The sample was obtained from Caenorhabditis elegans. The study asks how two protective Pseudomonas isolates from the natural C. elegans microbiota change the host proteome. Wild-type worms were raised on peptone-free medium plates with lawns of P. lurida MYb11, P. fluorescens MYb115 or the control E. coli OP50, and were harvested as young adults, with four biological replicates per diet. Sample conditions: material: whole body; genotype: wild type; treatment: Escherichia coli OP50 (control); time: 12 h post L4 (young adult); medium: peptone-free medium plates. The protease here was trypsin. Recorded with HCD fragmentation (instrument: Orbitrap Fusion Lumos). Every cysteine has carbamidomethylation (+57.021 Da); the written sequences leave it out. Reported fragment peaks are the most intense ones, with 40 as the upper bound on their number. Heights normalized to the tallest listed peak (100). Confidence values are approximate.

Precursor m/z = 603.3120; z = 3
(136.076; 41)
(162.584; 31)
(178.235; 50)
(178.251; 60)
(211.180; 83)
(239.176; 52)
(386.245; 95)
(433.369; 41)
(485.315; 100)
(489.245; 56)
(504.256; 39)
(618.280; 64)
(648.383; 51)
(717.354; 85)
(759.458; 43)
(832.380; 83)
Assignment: (+26.02)-VLFVYINTDVEENAR
P(correct): 90%
Backbone bonds with an ion: 8 of 14
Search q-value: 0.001
Protein's organism: Caenorhabditis elegans
Order taken from the database: V1-L2, I6-T8, E12-R15
Peaks accounted for: b4 = 485.315, b3 = 386.245, y6 = 717.354, a2 = 211.180, y7 = 832.380, y5 = 618.280, y4 = 489.245, b2 = 239.176, b5 = 648.383, imm Y = 136.076